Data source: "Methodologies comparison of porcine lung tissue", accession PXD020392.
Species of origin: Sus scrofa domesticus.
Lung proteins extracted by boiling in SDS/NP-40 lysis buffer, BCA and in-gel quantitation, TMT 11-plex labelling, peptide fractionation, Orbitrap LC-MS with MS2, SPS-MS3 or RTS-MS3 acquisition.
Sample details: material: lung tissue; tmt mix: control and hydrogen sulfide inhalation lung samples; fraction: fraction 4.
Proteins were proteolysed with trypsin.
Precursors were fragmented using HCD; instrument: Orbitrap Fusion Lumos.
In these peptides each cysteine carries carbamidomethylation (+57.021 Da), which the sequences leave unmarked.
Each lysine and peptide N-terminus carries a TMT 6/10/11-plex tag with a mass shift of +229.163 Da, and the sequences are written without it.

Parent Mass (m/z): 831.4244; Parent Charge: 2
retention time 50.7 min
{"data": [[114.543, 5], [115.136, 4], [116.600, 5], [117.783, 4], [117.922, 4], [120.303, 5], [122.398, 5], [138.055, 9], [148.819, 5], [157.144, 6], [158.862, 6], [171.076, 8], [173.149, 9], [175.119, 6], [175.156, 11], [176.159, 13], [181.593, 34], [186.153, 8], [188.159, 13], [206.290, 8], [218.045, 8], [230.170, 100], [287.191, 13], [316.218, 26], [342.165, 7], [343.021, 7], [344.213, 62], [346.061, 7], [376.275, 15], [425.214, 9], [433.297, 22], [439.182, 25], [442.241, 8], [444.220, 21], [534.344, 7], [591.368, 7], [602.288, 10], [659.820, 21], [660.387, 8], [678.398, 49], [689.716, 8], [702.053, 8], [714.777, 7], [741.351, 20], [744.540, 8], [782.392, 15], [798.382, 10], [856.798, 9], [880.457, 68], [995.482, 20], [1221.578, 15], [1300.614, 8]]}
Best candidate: NPPEN[+0.9840]SDSGTGK [0.99]
Chemical formula: C63[13C]8H114N16[15N]2O27 | Monoisotopic mass: 1660.8310 Da | Share of listed intensity explained: 60% | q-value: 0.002 | Neutral mass: 1660.834 Da
Annotated peaks: 376.275 (y1) | 433.297 (y2) | 534.344 (y3) | 591.368 (y4) | 678.398 (y5) | 880.457 (y7) | 995.482 (y8) | 1221.578 (y10) | 659.820 (y11++) | 344.213 (b1) | 782.392 (b5) | 660.387 (y5-H2O) | 602.288 (y10-H2O++) | 1300.614 (y11-H2O) | 316.218 (a1) | 439.182 (internal PPEN[+0.9840]) | 230.170 (tag ion)